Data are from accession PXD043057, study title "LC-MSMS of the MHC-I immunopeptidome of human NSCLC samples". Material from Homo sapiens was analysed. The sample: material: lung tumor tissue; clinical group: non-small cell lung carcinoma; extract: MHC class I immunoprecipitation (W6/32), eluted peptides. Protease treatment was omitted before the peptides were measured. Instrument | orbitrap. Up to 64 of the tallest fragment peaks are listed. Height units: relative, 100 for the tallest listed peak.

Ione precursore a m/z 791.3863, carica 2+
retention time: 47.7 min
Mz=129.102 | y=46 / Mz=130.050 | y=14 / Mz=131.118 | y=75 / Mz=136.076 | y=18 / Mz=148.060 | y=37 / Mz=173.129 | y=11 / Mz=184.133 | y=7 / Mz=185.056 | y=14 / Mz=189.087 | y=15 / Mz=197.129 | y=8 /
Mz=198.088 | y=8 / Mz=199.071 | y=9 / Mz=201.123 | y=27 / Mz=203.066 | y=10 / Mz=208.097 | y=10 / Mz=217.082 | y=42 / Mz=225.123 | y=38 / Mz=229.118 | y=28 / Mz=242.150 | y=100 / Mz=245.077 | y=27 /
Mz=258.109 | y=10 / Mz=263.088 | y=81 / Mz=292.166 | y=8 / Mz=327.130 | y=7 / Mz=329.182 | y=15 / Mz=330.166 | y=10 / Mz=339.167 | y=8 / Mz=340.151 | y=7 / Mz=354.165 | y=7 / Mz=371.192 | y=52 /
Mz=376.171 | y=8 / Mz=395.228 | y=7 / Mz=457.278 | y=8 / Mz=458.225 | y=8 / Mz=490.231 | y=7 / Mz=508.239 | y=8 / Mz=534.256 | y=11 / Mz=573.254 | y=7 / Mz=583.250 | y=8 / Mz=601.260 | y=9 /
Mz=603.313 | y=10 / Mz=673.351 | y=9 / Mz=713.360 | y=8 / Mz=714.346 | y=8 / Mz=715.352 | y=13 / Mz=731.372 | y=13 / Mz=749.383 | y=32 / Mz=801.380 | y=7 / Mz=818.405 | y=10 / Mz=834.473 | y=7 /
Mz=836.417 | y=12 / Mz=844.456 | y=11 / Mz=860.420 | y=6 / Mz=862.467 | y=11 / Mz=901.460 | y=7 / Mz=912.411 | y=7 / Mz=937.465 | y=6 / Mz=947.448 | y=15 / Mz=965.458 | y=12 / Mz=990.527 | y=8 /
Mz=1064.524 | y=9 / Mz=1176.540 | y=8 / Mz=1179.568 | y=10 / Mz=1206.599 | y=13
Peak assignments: y1 +E at 148.06, y2 +D at 263.09, y3 +L at 376.17, b2 +LQ at 242.15, b3 +E at 371.19, b4 +Y at 534.26, b6 +KS at 749.38, b7 +L at 862.47, b8 +Q at 990.53, b10 +SE at 1206.60, y1-H2O at 130.05, y2-H2O at 245.08, b2-NH3 at 225.12, b3-NH3 at 354.17, b6-H2O at 731.37, b7-H2O at 844.46, a7 at 834.47, internal SL-CO at 173.13, internal SE-CO at 189.09, internal SE-H2O at 199.07, internal SL at 201.12, internal SE at 217.08, internal LD at 229.12, internal QE at 258.11, internal YK at 292.17, internal SLQ at 329.18, internal SEL at 330.17, internal KSLQ at 457.28, internal LQSE at 458.23, internal EYKS at 508.24, imm(Y) at 136.08
Leading candidate: LQEYKSLQSELDE, probability 99%
Chemical formula: C68H108N16O27
Mass error: +0.7 ppm
Bonds covered: 9 of 12
Source protein: Occludin (OCLN, Q16625)
Position in protein: 440-452
Organism: Homo sapiens